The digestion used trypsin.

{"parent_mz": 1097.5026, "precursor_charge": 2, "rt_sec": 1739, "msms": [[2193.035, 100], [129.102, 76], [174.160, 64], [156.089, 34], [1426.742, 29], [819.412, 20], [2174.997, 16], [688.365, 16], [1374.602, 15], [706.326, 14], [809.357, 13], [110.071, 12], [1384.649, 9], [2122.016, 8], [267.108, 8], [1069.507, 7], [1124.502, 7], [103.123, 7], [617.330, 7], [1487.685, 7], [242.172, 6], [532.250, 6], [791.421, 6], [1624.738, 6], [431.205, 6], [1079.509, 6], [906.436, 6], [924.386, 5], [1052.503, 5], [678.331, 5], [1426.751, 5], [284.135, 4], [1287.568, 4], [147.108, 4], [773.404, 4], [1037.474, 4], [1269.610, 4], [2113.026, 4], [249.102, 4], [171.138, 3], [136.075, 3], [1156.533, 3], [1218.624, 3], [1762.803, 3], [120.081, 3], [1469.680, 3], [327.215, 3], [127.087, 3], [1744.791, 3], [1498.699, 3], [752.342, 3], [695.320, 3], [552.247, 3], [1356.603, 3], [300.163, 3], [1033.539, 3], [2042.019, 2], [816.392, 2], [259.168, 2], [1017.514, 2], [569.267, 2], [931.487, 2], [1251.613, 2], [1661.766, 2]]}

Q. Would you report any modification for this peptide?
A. No modifications to list.

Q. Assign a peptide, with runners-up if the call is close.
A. GPSQAQHISYSLDGGYTFEH (prob. 90%)

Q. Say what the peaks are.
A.
mz,ion
110.071,Imm-H
120.081,Imm-F
127.087,a2
136.075,Imm-Y
267.108,y2-18
552.247,b6-17
569.267,b6
678.331,a7
706.326,b7
791.421,a8
819.412,b8
906.436,b9
1069.507,b10
1156.533,b11
1251.613,b12-18
1269.610,b12
1384.649,b13
1498.699,b15
1661.766,b16
1744.791,b17-18
1762.803,b17

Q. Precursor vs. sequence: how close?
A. Theoretical m/z 1097.4954; mass error +6.5 ppm.

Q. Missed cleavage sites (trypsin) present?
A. No missed cleavages.

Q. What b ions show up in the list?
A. b6, b7, b8, b9, b10, b11, b12, b13, b15, b16 and b17.

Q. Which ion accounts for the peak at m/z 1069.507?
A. The ion b10 accounts for m/z 1069.507: the first 10 residues (GPSQAQHISY), charge 1+.